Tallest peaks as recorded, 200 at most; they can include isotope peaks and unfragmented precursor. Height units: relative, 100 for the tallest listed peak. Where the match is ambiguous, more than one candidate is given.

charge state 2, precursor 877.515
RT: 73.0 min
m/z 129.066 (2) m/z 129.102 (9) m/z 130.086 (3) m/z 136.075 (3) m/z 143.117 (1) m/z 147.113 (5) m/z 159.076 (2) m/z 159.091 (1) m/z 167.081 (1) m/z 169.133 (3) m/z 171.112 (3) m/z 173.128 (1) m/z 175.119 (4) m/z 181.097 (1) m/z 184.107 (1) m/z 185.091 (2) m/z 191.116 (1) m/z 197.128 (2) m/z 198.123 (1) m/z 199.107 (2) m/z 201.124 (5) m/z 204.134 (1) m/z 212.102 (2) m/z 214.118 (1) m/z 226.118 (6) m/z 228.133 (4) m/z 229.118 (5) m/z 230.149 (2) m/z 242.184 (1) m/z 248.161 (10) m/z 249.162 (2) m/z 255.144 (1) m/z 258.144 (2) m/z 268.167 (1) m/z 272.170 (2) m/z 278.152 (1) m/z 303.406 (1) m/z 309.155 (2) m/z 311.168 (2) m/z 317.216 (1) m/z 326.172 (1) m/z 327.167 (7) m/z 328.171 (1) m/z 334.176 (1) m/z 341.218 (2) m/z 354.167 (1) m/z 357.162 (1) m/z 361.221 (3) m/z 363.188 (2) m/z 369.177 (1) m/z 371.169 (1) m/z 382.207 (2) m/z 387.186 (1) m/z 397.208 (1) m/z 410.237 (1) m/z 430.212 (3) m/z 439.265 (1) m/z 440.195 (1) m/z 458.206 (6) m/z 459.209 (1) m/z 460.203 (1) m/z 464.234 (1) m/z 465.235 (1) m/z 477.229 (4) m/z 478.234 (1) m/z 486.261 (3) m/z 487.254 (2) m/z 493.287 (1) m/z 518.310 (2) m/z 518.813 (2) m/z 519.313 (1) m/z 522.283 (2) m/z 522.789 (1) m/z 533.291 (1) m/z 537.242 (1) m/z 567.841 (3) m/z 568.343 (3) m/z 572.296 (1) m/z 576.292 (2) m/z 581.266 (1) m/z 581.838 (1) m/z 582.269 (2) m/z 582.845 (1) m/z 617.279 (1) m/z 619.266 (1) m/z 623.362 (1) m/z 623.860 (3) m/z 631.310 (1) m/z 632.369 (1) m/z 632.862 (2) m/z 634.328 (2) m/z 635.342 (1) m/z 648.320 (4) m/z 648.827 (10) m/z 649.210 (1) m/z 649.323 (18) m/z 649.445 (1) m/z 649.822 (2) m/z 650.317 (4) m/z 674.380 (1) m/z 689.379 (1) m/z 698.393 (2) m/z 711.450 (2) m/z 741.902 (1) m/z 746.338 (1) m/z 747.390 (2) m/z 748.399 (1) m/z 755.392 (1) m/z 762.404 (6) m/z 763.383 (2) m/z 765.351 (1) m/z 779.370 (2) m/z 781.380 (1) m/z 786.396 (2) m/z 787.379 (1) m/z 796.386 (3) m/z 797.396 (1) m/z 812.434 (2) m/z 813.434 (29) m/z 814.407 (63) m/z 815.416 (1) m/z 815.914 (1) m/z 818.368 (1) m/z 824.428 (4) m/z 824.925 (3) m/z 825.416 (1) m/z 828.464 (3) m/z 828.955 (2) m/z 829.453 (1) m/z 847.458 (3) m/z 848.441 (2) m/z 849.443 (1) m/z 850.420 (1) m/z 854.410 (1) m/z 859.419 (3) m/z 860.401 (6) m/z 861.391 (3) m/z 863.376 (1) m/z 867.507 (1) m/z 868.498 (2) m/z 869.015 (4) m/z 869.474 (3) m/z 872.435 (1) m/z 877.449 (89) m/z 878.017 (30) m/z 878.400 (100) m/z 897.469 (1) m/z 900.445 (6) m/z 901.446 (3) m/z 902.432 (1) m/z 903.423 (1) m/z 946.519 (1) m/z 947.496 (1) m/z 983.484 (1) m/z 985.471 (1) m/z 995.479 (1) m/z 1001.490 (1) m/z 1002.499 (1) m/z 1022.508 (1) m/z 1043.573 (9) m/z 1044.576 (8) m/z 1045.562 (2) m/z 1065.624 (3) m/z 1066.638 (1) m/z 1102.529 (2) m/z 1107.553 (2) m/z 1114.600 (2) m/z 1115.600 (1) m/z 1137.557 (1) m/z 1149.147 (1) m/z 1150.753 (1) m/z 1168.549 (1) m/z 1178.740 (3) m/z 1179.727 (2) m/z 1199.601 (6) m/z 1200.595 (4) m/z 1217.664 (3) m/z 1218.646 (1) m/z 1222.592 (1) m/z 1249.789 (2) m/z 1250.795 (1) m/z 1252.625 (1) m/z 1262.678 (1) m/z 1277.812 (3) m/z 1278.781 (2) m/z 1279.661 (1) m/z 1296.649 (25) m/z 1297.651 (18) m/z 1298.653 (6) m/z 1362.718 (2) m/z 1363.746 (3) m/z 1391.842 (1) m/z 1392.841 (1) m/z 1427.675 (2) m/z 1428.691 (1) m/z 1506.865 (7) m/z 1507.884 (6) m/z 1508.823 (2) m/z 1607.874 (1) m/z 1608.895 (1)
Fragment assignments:
  147.113 y1 +K
  248.161 y2 +T
  363.188 y3 +D
  477.229 y4 +N
  576.292 y5 +V
  689.379 y6 +L
  946.519 y9 +SGI
  1043.573 y10 +P
  522.283 y10++
  228.133 b2 +LN
  341.218 b3 +I
  711.450 b6 +LTR
  1178.740 b11
  1277.812 b12 +V
  1391.842 b13 +N
  1506.865 b14 +D
  129.102 y1-H2O
  130.086 y1-NH3
  230.149 y2-H2O
  460.203 y4-NH3
  698.393 y13-H2O++
  439.265 b8-H2O++
  868.498 precursor-H2O++
  249.162 y2 M+1
  478.234 y4 M+1
  522.789 y10++ M+1
  1044.576 y10 M+1
  1392.841 b13 M+1
Possible identities:
- LNILTRPSGILVNDTK - 99%
Molecular formula: C77H136N22O24
Calculated monoisotopic mass: 1753.0098 Da
Explained intensity: 11%
Bond coverage: 10 of 15
Protein's organism: Homo sapiens
Residues whose order the peaks leave open: L1-N2, L4-R6, S8-I10

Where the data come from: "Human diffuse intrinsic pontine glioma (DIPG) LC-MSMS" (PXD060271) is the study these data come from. The specimen is from Homo sapiens. Proteins were cut into peptides with trypsin. Which instrument and fragmentation? Q Exactive HF and HCD.